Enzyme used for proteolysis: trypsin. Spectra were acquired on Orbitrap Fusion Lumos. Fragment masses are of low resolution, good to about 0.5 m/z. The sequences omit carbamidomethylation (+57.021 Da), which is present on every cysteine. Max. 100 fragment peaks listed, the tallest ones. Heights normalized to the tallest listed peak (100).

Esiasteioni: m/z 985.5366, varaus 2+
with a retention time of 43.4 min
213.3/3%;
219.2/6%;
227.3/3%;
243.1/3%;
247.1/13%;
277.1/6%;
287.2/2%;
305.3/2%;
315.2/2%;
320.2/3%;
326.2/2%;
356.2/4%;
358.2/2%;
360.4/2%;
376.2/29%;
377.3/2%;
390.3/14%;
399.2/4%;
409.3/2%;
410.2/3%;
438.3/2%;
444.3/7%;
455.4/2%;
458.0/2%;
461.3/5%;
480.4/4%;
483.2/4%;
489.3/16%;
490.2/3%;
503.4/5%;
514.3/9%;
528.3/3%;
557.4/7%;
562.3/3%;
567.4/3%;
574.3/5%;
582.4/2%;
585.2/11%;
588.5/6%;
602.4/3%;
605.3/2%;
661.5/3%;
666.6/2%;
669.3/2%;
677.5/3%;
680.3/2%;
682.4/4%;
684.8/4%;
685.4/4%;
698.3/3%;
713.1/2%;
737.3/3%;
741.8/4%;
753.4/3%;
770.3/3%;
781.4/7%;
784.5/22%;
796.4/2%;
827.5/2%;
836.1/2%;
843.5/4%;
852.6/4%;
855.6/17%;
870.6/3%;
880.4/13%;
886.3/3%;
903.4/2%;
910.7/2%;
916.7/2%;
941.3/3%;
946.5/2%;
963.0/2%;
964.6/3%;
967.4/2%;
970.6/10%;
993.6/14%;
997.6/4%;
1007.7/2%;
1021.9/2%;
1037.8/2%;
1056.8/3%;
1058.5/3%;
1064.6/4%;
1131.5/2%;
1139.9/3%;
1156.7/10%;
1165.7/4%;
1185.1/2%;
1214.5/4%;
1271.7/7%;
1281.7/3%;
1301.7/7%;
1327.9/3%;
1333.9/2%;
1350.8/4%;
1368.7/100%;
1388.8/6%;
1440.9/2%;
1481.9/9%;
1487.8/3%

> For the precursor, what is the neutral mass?
The expression (m/z − 1.00728) × 2 evaluates to 1969.059 Da.

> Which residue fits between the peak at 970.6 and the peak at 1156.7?
The separation is 186.1, consistent with tryptophan (W) at residue mass 186.1.

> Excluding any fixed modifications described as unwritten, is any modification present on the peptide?
The answer is no.

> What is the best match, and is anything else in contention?
VFELLPDWDAPVVLATGK [0.99]

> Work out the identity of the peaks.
[(1368.7, "y13"), (376.2, "b3 or y4"), (784.5, "y8"), (855.6, "y9"), (489.3, "b4 or y5"), (247.1, "b2"), (970.6, "y10"), (1156.7, "y11"), (1481.9, "y14"), (1271.7, "y12"), (219.2, "a2"), (588.5, "y6"), (461.3, "a4"), (574.3, "a5"), (1350.8, "y13-H2O"), (602.4, "b5"), (305.3, "y3"), (796.4, "b7-H2O"), (287.2, "y3-H2O")]

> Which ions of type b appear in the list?
b2 and b5.

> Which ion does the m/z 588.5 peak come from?
You are looking at y6 at m/z 588.5, which corresponds to the last 6 residues (VLATGK), charge 1+.

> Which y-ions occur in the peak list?
y3, y6, y8, y9, y10, y11, y12, y13 and y14.